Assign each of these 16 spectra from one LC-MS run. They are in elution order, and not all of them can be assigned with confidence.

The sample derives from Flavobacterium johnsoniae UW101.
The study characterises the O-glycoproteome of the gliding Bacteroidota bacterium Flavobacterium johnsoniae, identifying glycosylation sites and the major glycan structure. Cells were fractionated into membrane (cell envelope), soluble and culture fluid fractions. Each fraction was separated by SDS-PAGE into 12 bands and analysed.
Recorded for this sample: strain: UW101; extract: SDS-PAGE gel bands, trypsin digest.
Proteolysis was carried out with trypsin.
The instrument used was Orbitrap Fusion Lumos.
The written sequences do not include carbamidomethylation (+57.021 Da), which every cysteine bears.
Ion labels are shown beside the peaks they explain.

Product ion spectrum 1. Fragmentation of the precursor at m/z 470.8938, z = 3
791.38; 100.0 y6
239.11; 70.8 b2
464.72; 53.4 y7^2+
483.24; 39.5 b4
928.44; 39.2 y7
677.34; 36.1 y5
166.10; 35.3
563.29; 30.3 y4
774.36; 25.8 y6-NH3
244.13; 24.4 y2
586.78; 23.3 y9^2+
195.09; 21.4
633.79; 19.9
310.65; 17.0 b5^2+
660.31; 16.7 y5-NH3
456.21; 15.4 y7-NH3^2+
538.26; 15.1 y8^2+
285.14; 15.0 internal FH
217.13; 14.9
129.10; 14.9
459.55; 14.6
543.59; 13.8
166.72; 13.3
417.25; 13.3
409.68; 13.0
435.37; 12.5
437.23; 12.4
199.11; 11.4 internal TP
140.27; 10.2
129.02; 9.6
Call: HTPFHNNYRPQ (0.99)
Matched intensity: 71% | Specificity: one end was not made by the enzyme | Order not shown by the fragments: H1-T2, Y8-R9, P10-Q11

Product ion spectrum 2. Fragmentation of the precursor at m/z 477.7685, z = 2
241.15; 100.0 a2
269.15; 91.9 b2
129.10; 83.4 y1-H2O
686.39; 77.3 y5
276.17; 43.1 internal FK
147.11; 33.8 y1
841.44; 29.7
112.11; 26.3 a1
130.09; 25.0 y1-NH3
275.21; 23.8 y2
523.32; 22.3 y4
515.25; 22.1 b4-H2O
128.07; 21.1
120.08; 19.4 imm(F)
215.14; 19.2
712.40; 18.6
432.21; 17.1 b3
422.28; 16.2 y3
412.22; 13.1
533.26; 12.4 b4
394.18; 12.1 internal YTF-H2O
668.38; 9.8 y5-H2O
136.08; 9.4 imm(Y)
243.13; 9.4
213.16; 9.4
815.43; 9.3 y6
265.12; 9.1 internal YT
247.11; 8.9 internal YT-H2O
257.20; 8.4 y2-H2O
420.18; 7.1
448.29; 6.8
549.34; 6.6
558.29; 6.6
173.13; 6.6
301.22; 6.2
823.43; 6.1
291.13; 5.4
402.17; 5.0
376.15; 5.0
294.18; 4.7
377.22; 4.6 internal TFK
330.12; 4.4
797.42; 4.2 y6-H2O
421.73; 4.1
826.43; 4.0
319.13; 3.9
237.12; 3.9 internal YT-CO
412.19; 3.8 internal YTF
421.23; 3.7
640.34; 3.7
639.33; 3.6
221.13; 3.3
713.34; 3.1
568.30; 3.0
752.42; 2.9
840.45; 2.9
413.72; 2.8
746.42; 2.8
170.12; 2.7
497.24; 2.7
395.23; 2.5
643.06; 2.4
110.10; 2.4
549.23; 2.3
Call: (+26)-IEYTFKK (0.80) / none of these (0.20)

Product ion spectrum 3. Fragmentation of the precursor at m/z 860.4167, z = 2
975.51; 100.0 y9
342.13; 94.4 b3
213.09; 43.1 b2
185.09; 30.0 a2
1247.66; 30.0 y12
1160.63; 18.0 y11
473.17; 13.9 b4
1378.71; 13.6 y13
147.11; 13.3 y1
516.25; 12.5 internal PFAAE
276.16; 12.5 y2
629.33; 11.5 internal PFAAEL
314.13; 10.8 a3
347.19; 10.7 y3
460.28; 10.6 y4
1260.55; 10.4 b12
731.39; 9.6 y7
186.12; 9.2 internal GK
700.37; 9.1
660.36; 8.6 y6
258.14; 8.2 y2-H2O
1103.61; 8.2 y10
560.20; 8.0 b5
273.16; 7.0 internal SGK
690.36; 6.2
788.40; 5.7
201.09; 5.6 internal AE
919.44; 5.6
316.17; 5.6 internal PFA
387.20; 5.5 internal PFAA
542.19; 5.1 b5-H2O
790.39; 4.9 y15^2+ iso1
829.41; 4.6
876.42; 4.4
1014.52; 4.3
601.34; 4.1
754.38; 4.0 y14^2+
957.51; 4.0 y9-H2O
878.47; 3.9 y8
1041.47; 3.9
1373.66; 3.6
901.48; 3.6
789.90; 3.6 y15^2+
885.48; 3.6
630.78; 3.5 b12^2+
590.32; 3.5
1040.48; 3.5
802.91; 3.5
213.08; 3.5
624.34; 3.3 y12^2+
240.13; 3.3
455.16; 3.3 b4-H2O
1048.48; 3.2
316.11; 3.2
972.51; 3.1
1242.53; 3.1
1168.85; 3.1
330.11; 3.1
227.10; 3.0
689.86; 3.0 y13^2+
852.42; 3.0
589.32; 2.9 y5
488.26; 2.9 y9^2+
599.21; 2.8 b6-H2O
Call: (+26)-DAEMSGKPFAAELAEK (0.90)
Matched intensity: 85% | Order not shown by the fragments: none

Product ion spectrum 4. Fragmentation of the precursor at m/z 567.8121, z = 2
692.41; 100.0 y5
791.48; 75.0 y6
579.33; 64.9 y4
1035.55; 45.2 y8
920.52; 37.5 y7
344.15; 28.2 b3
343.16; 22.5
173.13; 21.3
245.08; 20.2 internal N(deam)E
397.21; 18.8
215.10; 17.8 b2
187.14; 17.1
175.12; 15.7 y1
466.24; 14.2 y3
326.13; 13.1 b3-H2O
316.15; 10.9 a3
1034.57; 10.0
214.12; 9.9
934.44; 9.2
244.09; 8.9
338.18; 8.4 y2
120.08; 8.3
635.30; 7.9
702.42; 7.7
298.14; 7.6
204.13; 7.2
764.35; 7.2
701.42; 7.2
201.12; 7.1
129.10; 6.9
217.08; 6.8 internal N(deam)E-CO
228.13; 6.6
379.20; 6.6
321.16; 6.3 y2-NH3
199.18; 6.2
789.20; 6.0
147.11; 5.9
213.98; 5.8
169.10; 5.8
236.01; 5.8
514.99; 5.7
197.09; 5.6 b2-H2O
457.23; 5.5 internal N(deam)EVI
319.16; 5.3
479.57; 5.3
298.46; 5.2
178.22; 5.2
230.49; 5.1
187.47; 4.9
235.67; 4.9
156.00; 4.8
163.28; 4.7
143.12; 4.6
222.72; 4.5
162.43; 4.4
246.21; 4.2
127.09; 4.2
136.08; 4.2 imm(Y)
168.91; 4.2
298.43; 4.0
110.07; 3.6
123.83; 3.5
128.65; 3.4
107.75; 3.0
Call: VN(deam)EVILQYR (0.99)
Matched intensity: 59% | Order not shown by the fragments: none

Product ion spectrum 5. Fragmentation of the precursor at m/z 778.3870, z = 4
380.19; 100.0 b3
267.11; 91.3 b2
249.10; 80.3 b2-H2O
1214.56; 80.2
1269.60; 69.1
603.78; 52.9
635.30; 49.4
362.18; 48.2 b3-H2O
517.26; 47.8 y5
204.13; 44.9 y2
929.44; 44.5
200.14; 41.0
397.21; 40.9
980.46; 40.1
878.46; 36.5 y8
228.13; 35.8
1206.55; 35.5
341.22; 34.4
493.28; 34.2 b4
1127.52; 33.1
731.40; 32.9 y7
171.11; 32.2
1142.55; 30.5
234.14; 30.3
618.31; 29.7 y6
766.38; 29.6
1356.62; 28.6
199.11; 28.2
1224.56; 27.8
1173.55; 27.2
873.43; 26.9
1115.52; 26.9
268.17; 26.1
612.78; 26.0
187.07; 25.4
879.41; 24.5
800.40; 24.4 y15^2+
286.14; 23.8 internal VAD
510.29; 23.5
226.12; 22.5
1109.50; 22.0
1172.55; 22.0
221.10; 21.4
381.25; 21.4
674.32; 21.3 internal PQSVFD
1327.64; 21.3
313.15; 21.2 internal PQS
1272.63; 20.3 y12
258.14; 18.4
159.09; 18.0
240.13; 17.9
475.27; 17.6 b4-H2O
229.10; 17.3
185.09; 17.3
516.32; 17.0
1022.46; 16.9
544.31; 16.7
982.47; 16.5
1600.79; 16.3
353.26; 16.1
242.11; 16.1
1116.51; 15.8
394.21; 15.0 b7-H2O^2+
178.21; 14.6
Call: EHIIPQSVFDEKSPMVADAHFITPTDGK isolated at M+1 (0.85) / none of these (0.15)
Matched intensity: 34% | Order not shown by the fragments: E1-H2, P5-S13, P14-V16, A17-H20, P24-D26, G27-K28

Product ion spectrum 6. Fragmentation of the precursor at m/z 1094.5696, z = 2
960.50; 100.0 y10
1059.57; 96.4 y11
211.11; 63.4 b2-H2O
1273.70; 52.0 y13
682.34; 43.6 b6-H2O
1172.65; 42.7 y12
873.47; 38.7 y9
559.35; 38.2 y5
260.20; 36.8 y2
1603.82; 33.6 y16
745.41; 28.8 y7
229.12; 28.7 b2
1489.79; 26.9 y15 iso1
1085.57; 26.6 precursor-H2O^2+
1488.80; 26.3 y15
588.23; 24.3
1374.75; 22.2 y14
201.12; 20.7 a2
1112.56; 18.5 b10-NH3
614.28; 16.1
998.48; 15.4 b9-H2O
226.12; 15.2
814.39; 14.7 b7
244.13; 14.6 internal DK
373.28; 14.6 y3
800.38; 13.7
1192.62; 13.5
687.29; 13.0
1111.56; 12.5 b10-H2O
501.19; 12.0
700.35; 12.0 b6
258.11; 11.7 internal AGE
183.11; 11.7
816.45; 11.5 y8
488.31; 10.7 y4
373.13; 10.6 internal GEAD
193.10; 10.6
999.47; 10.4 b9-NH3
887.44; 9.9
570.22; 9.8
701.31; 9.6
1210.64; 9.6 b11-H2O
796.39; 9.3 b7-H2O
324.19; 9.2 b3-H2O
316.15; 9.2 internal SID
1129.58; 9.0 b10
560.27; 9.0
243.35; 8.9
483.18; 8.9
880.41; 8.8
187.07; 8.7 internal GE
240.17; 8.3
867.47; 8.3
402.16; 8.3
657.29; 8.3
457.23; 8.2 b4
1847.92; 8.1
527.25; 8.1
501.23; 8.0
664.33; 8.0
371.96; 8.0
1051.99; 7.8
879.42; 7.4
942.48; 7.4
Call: (ac)-VSIDKDNTTIVSGAGEADIIK (0.90)
Matched intensity: 76% | Order not shown by the fragments: V1-S2, I3-D4, G15-E16, I20-K21

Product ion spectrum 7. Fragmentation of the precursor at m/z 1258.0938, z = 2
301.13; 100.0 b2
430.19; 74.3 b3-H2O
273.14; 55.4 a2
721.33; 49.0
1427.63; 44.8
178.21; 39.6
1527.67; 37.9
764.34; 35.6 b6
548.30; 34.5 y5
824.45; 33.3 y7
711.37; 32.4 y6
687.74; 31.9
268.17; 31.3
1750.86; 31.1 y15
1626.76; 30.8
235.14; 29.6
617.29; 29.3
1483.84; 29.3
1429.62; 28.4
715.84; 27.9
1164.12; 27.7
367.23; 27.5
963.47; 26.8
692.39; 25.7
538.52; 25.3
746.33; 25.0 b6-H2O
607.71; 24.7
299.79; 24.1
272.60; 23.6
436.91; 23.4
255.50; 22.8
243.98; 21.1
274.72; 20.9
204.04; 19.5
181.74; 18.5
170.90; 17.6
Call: HYFSQTPNEETIQDIYNSSLK isolated at M+1 (0.90)
Matched intensity: 36% | Order not shown by the fragments: H1-Y2, F3-T6, P7-D14, N17-K21

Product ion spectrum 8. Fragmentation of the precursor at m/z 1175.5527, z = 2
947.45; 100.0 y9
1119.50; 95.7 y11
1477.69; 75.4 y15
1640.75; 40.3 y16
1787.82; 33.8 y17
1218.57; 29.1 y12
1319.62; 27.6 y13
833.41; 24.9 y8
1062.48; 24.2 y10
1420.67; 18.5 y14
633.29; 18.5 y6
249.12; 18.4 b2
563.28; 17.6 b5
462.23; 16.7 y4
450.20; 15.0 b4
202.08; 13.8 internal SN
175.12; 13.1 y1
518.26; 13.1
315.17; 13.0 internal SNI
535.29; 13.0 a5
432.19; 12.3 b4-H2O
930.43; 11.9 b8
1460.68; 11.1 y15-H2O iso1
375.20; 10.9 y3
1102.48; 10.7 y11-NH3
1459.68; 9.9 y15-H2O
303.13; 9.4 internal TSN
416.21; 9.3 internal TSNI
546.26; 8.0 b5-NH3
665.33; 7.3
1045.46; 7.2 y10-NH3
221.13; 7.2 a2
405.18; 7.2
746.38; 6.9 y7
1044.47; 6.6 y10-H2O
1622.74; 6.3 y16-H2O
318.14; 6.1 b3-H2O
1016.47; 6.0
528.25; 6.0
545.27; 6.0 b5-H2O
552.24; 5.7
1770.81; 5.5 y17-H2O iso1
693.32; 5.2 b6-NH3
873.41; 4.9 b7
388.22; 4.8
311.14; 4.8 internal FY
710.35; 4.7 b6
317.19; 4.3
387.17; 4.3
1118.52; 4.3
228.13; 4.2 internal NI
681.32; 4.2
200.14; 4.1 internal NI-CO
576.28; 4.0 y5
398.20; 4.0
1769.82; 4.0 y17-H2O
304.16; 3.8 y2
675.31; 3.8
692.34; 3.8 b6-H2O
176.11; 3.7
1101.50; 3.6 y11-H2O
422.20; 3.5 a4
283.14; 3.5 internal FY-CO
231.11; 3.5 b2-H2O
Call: FTSNIFYGTTVGN(deam)NSLGNSAER (0.95)
Matched intensity: 91% | Order not shown by the fragments: F1-T2, S3-N4

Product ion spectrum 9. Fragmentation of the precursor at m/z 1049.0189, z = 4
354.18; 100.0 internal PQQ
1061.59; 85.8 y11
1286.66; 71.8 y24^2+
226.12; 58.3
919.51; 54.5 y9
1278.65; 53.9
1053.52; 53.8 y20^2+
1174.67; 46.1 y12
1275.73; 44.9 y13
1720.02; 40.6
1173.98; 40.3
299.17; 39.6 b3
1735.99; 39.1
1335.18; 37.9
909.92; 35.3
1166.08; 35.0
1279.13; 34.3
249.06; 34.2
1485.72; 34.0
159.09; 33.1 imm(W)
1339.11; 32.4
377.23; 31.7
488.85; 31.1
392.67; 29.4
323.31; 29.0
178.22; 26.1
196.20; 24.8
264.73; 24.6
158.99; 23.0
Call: LGQLGN(deam)GNYNTNFNLPQQIGTENDWQTIAAGHGHTVALK (0.25) / LGQLGNGNYNTNFNLPQQIGTENDWQTIAAGHGHTVALK isolated at M+1 (0.15) / LGQLGNGNYN(deam)TNFNLPQQIGTENDWQTIAAGHGHTVALK (0.05) / LGQLGNGNYNTN(deam)FNLPQQIGTENDWQTIAAGHGHTVALK (0.05) / none of these (0.50)

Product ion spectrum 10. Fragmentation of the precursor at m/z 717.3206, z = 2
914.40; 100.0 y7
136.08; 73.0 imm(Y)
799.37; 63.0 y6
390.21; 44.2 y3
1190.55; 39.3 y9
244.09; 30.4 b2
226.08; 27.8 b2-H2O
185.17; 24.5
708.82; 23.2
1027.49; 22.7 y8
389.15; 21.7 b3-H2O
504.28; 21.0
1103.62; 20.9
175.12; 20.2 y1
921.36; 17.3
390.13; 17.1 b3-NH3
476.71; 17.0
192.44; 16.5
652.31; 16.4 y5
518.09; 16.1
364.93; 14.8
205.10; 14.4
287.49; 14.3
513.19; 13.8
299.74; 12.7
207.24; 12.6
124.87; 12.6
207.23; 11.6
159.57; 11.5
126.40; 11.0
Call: QDYIN(deam)FFDTNR (0.99)
Matched intensity: 62% | Order not shown by the fragments: Q1-D2, F7-D8, T9-N10

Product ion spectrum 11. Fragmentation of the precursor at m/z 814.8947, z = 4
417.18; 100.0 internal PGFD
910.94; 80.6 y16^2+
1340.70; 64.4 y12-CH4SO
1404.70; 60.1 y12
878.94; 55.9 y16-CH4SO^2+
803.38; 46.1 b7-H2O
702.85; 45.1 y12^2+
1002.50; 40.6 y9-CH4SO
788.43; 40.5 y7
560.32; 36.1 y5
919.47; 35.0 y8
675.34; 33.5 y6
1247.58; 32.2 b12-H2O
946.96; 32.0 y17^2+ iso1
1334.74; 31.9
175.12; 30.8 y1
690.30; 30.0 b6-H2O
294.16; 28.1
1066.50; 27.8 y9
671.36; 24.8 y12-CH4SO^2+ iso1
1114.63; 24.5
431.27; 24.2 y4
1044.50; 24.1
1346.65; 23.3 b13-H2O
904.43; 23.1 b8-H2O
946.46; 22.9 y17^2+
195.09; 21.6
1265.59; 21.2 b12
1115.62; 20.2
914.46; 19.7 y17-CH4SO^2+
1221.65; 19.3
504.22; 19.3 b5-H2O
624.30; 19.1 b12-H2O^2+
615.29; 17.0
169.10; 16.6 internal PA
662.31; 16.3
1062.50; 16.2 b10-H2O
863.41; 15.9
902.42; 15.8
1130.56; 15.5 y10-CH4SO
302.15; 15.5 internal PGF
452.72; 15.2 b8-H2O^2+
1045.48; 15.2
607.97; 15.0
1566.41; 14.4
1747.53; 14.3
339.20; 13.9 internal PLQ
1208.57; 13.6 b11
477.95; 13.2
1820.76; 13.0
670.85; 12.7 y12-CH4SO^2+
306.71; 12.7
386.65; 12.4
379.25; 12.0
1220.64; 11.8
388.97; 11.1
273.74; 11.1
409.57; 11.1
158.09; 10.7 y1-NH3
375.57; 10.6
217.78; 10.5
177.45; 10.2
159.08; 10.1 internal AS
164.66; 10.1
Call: EPASHWITGTQGVAPGFDPLQM(ox)MIDEAGKR isolated at M+1 (0.90)
Matched intensity: 72% | Order not shown by the fragments: E1-Q11, P15-D18, P19-Q21, A27-K29

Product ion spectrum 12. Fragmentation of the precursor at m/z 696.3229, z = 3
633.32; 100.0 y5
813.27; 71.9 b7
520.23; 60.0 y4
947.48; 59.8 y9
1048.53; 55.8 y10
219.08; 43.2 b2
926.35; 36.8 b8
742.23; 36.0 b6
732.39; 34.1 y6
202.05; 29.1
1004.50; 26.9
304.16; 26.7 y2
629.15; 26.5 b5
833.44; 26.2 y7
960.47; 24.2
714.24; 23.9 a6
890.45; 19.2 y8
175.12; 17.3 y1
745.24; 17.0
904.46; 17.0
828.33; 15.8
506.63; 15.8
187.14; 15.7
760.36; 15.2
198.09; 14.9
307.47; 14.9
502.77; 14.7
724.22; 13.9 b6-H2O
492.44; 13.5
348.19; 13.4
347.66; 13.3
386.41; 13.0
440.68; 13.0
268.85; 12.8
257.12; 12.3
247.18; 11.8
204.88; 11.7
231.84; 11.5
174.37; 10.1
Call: AM(ox)LEDIAILTGGTVISEER plus an iron(III) ion in place of three protons (+52.911 Da), site not determined (0.90)

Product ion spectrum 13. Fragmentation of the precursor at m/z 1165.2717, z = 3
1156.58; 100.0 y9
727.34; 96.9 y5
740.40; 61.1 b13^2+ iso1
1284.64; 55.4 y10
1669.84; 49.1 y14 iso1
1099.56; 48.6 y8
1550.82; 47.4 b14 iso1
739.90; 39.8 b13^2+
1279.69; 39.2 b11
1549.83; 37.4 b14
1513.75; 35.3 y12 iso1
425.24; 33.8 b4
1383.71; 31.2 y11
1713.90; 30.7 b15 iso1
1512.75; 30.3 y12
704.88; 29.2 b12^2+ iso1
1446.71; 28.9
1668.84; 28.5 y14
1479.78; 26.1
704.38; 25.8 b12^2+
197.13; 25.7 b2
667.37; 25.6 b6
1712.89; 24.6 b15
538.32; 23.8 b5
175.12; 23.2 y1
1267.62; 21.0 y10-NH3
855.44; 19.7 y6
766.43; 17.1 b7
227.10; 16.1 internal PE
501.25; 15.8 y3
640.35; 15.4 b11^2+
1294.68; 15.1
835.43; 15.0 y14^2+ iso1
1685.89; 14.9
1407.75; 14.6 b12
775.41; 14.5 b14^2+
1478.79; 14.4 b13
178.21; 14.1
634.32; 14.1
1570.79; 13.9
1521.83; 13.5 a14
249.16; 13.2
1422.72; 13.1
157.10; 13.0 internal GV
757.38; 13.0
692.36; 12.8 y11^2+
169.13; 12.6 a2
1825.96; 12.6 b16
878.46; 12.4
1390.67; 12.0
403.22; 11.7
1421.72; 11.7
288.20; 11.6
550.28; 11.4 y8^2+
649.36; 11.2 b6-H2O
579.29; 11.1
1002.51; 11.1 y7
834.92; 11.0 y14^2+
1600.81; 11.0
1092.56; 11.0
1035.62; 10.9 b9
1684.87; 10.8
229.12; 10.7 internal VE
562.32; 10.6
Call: (+26)-LGVELEVLREDQAAYIGVEVQGPFKPEYYR (0.65) / none of these (0.35)

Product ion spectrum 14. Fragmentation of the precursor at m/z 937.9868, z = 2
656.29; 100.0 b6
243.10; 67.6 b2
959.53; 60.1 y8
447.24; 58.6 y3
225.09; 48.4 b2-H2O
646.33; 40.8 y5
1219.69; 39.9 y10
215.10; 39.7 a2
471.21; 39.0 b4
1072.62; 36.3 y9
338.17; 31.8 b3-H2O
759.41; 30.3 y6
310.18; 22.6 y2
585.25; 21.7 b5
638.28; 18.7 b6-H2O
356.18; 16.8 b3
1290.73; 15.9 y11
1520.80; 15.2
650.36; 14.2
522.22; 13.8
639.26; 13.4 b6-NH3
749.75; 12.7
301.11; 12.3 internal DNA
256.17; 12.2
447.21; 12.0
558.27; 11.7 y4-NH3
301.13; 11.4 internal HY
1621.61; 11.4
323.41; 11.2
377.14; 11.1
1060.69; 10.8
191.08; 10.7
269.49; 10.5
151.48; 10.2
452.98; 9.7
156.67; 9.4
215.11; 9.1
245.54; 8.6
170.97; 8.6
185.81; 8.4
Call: (+26)-ESLDNAFISIIAQHYK (0.90)
Matched intensity: 78% | Order not shown by the fragments: E1-S2, S9-I10, A12-Q13, Y15-K16

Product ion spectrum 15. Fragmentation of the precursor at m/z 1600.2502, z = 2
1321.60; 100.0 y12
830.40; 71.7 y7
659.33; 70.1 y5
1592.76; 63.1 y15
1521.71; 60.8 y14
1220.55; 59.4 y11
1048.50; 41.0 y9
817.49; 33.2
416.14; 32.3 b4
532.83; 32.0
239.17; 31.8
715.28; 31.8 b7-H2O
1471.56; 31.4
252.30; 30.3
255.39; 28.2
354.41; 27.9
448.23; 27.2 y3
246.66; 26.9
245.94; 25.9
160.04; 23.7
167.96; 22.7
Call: DANDVSMYLLAEANVATVTGDAFGNPNCIR isolated at M+1 (0.90)
Matched intensity: 64% | Order not shown by the fragments: D1-D4, V5-V15, T17-V18, G20-D21, A22-F23, G24-N25, P26-N27, C28-R30

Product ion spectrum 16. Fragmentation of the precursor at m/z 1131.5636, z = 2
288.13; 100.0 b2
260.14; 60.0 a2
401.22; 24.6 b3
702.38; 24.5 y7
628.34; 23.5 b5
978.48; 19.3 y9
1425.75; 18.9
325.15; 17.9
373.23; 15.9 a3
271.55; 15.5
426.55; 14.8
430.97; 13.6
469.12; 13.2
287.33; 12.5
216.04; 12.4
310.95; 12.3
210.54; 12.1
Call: (+26)-NFINLGWDGIQFEGNALEAK (0.40) / none of these (0.60)